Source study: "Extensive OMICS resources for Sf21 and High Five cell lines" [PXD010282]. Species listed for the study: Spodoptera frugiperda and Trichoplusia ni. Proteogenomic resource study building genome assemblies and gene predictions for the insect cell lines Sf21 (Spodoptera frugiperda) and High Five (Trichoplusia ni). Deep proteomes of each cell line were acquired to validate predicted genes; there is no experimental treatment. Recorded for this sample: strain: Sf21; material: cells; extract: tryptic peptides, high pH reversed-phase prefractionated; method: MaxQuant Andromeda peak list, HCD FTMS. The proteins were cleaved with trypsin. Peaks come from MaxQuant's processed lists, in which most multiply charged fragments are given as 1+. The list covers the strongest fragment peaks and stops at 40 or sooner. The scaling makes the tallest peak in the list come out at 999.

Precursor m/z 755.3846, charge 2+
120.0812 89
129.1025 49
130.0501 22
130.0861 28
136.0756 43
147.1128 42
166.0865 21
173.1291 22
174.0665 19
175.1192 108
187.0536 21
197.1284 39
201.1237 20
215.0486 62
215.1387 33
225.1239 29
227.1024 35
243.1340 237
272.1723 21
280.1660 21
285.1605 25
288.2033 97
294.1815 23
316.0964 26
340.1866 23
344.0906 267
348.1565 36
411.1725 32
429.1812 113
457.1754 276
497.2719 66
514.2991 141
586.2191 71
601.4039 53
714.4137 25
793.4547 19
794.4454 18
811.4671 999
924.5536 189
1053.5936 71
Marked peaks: y1+ +R 175.1192 | y2+ +I 288.2033 | y4+ +PE 514.2991 | y6+ +SL 714.4137 | y7+ +P 811.4671 | y8+ +L 924.5536 | y9+ +E 1053.5936 | b2+ +C(pyrocam)A 215.0486 | b3+ +E 344.0906 | b4+ +L 457.1754 | b5+ +E 586.2191 | y4-NH3+ 497.2719 | y7-H2O+ 793.4547 | y7-NH3+ 794.4454 | a2+ 187.0536 | a3+ 316.0964 | a4+ 429.1812 | int SL-CO 173.1291 | int SL 201.1237 | int EL-CO 215.1387 | int EL-H2O 225.1239 | int PE 227.1024 | int EL 243.1340 | int ELP 340.1866
Suggested sequence: C(pyrocam)AELELPSLPEIR
Estimated confidence: 75%
Other possibilities: none in contention